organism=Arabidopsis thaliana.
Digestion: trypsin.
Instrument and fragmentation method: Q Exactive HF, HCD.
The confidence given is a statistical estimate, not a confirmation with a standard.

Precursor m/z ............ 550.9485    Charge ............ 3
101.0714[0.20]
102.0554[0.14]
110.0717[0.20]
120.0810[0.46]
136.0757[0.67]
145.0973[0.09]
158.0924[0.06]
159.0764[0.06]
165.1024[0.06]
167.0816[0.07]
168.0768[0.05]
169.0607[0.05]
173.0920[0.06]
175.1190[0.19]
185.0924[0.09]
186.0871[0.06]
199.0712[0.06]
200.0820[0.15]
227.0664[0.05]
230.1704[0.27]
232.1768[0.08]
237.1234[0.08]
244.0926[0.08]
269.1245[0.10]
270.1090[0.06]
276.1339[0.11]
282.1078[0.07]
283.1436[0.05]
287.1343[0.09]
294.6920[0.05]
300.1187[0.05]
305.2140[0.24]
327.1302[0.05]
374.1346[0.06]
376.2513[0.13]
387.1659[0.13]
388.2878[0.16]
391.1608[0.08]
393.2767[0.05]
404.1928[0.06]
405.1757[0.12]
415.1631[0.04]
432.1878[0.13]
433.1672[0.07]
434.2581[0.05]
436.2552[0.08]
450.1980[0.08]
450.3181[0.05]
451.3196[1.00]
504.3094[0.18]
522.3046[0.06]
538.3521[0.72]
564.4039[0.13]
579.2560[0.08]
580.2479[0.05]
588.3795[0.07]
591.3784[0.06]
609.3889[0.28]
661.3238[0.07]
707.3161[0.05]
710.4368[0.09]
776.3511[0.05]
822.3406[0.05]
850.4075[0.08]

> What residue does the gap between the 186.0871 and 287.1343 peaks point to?
The gap amounts to 101.0472; the matching residue is threonine (T) at residue mass 101.0477.

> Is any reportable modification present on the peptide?
Yes. To be listed: a TMTpro tag on K12.

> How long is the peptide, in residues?
Peptide length = 12 residues.

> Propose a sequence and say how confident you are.
QGTYFQDTTASK(tmtpro) (0.99)

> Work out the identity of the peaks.
451.3196 (y1), 538.3521 (y2), 609.3889 (y3), 710.4368 (y4), 186.0871 (b2), 287.1343 (b3), 450.1980 (b4), 591.3784 (y3-H2O), 168.0768 (b2-H2O), 169.0607 (b2-NH3), 269.1245 (b3-H2O), 270.1090 (b3-NH3), 432.1878 (b4-H2O), 433.1672 (b4-NH3), 579.2560 (b5-H2O), 707.3161 (b6-H2O), 822.3406 (b7-H2O), 101.0714 (a1), 158.0924 (a2), 145.0973 (int(TA-CO)), 159.0764 (int(GT)), 173.0920 (int(TA)), 244.0926 (int(QD)), 276.1339 (int(FQ)), 391.1608 (int(FQD)), 120.0810 (immonium F), 136.0757 (immonium Y), 305.2140 (whole tag)